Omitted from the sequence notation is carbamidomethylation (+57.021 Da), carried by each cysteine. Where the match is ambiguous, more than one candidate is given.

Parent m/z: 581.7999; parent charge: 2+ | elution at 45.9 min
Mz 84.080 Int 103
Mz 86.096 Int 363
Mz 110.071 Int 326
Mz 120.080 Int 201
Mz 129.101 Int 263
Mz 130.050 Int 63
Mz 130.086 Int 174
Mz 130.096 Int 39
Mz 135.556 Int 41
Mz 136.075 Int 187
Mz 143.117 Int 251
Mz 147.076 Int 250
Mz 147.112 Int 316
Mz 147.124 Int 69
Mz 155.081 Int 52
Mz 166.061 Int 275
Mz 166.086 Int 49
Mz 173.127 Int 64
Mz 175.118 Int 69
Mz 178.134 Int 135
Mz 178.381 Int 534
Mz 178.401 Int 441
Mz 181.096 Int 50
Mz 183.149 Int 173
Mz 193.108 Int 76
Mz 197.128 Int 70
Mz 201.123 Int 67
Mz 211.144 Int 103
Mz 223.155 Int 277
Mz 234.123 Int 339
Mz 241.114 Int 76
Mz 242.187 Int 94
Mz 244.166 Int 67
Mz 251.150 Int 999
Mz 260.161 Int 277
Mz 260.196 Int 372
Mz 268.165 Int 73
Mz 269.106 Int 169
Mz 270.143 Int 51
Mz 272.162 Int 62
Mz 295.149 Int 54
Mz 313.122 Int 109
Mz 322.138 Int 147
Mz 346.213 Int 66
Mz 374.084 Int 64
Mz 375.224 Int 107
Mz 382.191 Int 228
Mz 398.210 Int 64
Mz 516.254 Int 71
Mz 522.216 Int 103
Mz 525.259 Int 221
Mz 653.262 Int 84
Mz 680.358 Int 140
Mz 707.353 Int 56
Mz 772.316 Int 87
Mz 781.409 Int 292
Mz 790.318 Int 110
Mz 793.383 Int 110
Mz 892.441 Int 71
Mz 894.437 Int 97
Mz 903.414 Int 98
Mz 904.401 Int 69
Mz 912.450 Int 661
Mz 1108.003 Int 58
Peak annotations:
251.150: b2
912.450: y8
260.196: y2
86.096: imm L/I
110.071: imm H
147.112: y1
781.409: y7
223.155: a2
129.101: y1-H2O
382.191: b3
525.259: y9++
120.080: imm F
130.086: y1-NH3
269.106: int HM
680.358: y6
375.224: y3
84.080: imm K-NH3
903.414: b8
894.437: y8-H2O
242.187: y2-H2O
516.254: y9-H2O++
ID: LHMTGTFDLK [99%]
Chemical formula: C52H83N13O15S; Matched intensity: 51%; Bond coverage: 7 of 9; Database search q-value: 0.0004; Protein match: Serpin A12 (SERPINA12, Q8IW75); Protein positions: 311-320

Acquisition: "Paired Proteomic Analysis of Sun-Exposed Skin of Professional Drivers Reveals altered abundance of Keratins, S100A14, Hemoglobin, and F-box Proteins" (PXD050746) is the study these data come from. The sample was taken from Homo sapiens. The sample was digested using trypsin. Instrument and fragmentation method: Orbitrap Fusion Lumos, HCD.